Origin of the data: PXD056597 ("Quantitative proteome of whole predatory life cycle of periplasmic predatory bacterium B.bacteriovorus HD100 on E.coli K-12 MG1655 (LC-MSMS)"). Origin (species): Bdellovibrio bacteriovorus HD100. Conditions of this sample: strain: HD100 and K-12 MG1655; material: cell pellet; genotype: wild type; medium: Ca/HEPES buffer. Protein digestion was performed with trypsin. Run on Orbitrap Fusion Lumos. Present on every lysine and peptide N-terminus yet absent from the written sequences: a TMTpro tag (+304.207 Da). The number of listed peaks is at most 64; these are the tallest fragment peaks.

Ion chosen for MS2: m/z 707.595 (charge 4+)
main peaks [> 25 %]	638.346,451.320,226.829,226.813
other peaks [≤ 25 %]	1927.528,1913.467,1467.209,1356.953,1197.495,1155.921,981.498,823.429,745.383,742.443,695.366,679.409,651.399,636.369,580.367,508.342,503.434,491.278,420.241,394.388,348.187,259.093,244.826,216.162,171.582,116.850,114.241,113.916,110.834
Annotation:
451.320 → y1+
638.346 → b3+
491.278 → b2+
580.367 → y2+
823.429 → b5+
981.498 → b7+
695.366 → b4+
651.399 → y3+
420.241 → b1+
Peptide: DAFGQASPEMAQFVDMM(ox)AEK [uncertain, 40%]; or DAFGQASPEMAQFVDM(ox)MAEK [outside chance, 35%]; or DAFGQASPEM(ox)AQFVDMMAEK [outside chance, 25%]
The peaks do not settle the modification site.
Protein: YusX protein (yusX, Q6MHE7) | Protein positions: 335-354